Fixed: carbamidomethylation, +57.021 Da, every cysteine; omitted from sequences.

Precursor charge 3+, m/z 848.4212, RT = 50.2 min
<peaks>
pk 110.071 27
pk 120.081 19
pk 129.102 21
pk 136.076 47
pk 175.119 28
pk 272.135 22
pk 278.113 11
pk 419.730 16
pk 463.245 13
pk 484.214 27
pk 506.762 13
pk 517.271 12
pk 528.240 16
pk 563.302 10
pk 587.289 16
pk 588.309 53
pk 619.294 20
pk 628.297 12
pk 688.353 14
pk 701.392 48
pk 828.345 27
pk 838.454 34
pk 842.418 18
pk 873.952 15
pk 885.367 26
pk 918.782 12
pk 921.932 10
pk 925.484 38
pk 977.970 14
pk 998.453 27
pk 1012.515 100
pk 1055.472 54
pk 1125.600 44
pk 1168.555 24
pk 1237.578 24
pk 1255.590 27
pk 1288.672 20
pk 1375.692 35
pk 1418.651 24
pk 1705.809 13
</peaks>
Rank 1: RDPDQTDGLGLSYLSSHIANVER [0.99]
Modifications: none; Formula: C107H171N33O39; Monoisotopic mass: 2542.2412 Da; Matched intensity: 89%; Source protein: Gelsolin (GSN, P06396); Protein positions: 397-419; Protein's organism: Homo sapiens; Specificity: one end was not made by the enzyme; Residues whose order the peaks leave open: R1-D2, P3-D4, Q5-D7, N20-E22
Peak assignments: 110.071 = imm H; 136.076 = imm Y; 175.119 = y1; 272.135 = b2; 419.730 = y7++; 463.245 = y8++; 484.214 = b4; 506.762 = y9++; 517.271 = y4; 528.240 = b10++; 563.302 = y10++; 588.309 = y5; 619.294 = b12-H2O++; 628.297 = b12++; 688.353 = y12++; 701.392 = y6; 828.345 = b7; 838.454 = y7; 842.418 = prec-H2O+++; 885.367 = b8; 921.932 = b17++; 925.484 = y8; 998.453 = b9; 1012.515 = y9; 1055.472 = b10; 1125.600 = y10; 1168.555 = b11; 1237.578 = b12-H2O; 1255.590 = b12; 1288.672 = y11; 1375.692 = y12; 1418.651 = b13; 1705.809 = b16

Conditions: The sample was prepared from Homo sapiens. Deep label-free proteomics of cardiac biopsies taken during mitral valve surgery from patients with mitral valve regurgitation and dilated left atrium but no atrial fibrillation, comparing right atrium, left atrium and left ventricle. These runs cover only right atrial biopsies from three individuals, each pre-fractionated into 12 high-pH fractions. Recorded for this sample: material: right atrium biopsy; clinical group: mitral valve regurgitation; fraction: 9. Peptides were produced with trypsin as the protease. These are HCD spectra acquired on Q Exactive.